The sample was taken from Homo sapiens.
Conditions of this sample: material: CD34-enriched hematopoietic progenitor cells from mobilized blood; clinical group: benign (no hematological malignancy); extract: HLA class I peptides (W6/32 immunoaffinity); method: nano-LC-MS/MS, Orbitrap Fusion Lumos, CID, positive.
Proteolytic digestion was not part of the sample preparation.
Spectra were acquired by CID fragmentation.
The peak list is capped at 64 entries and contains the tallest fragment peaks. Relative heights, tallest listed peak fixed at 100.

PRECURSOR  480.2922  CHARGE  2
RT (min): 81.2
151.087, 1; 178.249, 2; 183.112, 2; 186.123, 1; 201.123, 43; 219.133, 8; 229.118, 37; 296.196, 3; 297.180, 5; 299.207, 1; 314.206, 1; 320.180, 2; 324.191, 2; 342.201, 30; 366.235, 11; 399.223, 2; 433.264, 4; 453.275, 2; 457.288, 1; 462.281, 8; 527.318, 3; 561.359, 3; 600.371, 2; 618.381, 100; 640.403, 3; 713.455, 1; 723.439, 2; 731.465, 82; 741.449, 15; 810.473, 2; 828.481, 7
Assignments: y2 +SL at 219.133 | y3 +T at 320.180 | y4 +L at 433.264 | y5 +K at 561.359 | y6 +G at 618.381 | y7 +I at 731.465 | y7²⁺ at 366.235 | b2 +DL at 229.118 | b3 +I at 342.201 | b4 +G at 399.223 | b5 +K at 527.318 | b6 +L at 640.403 | b7 +T at 741.449 | b8 +S at 828.481 | y6-H2O at 600.371 | y7-H2O at 713.455 | b3-H2O at 324.191 | b7-H2O at 723.439 | b8-H2O at 810.473 | a2 at 201.123 | a3 at 314.206 | internal-GK at 186.123 | internal-IGK at 299.207
Proposed sequence: DLIGKLTSL, 99%
PTMs: none
Share of listed intensity explained: 94%
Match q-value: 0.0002